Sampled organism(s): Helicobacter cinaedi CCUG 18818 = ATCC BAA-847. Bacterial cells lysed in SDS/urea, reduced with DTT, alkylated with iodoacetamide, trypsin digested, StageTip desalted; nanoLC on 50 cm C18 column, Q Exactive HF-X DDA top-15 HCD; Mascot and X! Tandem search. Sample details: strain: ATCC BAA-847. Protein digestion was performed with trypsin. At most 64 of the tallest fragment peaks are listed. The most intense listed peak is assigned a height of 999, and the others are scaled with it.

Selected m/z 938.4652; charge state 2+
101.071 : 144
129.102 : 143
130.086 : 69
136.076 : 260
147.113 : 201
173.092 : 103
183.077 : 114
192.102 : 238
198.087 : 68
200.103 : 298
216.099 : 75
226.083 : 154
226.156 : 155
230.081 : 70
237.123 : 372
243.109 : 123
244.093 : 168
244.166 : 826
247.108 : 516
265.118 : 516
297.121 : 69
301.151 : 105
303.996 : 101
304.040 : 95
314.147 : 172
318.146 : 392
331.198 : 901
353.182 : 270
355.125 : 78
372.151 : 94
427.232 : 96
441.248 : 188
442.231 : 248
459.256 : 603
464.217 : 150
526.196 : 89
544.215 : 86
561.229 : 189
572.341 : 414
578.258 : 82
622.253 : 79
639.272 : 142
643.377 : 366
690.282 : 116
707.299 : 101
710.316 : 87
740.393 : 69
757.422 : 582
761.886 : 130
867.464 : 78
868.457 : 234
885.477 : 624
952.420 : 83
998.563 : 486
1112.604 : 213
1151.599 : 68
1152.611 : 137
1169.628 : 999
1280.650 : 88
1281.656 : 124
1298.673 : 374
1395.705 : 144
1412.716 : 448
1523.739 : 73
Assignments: 147.113: y1; 244.166: y2; 331.198: y3; 459.256: y4; 572.341: y5; 643.377: y6; 757.422: y7; 885.477: y8; 998.563: y9; 1112.604: y10; 1169.628: y11; 1298.673: y12; 1412.716: y13; 265.118: b2; 464.217: b4; 578.258: b5; 707.299: b6; 129.102: y1-H2O; 130.086: y1-NH3; 226.156: y2-H2O; 441.248: y4-H2O; 442.231: y4-NH3; 740.393: y7-NH3; 867.464: y8-H2O; 868.457: y8-NH3; 1152.611: y11-NH3; 1280.650: y12-H2O; 1281.656: y12-NH3; 1523.739: y14-NH3; 761.886: y14-H2O²⁺; 247.108: b2-H2O; 318.146: b3-H2O; 561.229: b5-NH3; 237.123: a2; 173.092: int TA; 198.087: int QS-H2O; 200.103: int AQ; 216.099: int QS; 226.083: int NE-H2O; 243.109: int QN; 244.093: int NE; 301.151: int TAQ; 314.147: int AQN; 372.151: int QNE; 427.232: int LQNA; 101.071: immonium Q; 136.076: immonium Y
Likeliest peptide: YTAQNEGNLQNAIQSPK - 99%
Calculated monoisotopic mass: 1874.9123 Da; Mass error: +1.9 ppm; Intensity explained: 87%; Protein match: SurA N-terminal domain protein (HCBAA847_0159, A0AAI8MLA8); Location: 161-177; Taxon: Helicobacter cinaedi; Neutral mass: 1874.916 Da; Residues the ladder does not order: Y1-T2, A3-Q4